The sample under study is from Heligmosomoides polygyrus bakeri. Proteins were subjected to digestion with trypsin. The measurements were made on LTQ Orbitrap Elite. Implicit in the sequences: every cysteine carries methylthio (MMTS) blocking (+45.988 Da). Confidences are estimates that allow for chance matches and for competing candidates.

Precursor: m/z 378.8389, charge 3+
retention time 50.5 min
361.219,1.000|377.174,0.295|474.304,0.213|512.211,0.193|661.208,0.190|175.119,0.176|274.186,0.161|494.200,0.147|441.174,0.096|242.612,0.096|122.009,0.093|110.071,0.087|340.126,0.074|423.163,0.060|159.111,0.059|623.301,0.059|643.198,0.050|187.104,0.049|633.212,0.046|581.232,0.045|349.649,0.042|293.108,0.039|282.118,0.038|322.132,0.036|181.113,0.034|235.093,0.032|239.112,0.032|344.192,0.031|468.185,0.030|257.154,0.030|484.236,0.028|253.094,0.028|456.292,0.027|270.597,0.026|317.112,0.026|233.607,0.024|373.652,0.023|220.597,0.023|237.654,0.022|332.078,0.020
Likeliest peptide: SDHTACLSVR
Confidence: very high, 99%
Modifications: only the fixed ones; Elemental formula: C44H75N15O16S2; Calculated mass: 1133.4958 Da; Precursor error: -0.8 ppm; Explained intensity: 72%; Cleavages seen: 7 of 9; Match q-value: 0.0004; From protein: EGF-like domain-containing protein (HPBE_LOCUS13416, A0A183FXV5); Position in protein: 246-255; Protein's organism: Heligmosomoides polygyrus; Residues the ladder does not order: S1-H3
Identified fragments: 175.119 y1; 274.186 y2; 361.219 y3; 181.113 y3++; 474.304 y4; 237.654 y4++; 623.301 y5; 340.126 b3; 441.174 b4; 512.211 b5; 661.208 b6; 344.192 y3-NH3; 456.292 y4-H2O; 423.163 b4-H2O; 494.200 b5-H2O; 643.198 b6-H2O; 633.212 a6; 239.112 int HT; 253.094 int DH; 110.071 Imm-H